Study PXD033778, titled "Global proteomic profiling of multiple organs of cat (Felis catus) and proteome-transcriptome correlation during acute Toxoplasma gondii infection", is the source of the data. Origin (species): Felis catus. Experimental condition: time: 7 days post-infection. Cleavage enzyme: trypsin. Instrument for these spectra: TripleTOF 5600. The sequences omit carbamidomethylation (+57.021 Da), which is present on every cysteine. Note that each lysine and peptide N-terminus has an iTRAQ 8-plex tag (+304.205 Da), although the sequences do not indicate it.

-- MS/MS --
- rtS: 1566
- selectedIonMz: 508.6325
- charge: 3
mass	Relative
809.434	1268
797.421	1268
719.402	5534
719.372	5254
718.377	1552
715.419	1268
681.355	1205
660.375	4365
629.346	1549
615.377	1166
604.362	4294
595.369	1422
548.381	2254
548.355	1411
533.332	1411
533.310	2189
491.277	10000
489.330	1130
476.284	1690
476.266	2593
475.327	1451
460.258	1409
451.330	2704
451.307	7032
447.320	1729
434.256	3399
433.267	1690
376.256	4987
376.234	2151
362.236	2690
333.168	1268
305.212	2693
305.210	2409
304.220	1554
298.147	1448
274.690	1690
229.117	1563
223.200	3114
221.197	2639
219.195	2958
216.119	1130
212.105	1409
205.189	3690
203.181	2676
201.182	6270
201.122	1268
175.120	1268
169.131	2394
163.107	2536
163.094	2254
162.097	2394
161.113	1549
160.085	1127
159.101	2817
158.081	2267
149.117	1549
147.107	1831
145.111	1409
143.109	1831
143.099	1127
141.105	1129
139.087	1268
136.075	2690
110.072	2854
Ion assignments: 274.690 y2²⁺ | 376.256 b1 | 451.330 y1 | 491.277 b2 | 548.381 y2 | 604.362 b3 | 719.402 b4
Leading candidate: ADIDISGPK
Match probability: 35%
Other contenders: ADIDLSGPK (35%); ADIDVSAPK (25%)